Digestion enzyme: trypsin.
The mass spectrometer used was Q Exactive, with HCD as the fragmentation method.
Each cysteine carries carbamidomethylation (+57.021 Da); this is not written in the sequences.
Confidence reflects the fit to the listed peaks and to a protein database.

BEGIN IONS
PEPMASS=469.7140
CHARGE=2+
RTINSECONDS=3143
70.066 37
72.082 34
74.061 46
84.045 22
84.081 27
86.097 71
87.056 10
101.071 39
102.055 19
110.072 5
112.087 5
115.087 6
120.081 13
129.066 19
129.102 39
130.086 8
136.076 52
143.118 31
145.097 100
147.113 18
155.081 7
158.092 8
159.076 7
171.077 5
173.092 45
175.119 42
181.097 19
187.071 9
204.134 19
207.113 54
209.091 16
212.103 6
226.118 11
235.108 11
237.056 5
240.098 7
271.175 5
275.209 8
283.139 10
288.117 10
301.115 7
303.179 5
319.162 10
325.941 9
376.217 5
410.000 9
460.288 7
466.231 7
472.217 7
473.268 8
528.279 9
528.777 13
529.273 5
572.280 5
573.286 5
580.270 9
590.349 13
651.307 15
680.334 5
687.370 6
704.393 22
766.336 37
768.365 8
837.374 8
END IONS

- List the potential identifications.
  TADANFDGK (confidence 99%)

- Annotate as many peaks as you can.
  74.061 = a1, 84.081 = imm(K-NH3), 87.056 = imm(N), 120.081 = imm(F), 129.102 = y1-H2O, 130.086 = y1-NH3, 145.097 = a2, 147.113 = y1, 155.081 = b2-H2O, 173.092 = b2, 204.134 = y2, 288.117 = b3, 301.115 = int DAN, 319.162 = y3, 466.231 = y4, 580.270 = y5, 651.307 = y6, 766.336 = y7, 837.374 = y8

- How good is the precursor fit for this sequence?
  With a calculated m/z of 469.7143, the error comes to -0.7 ppm.

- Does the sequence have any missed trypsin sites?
  No.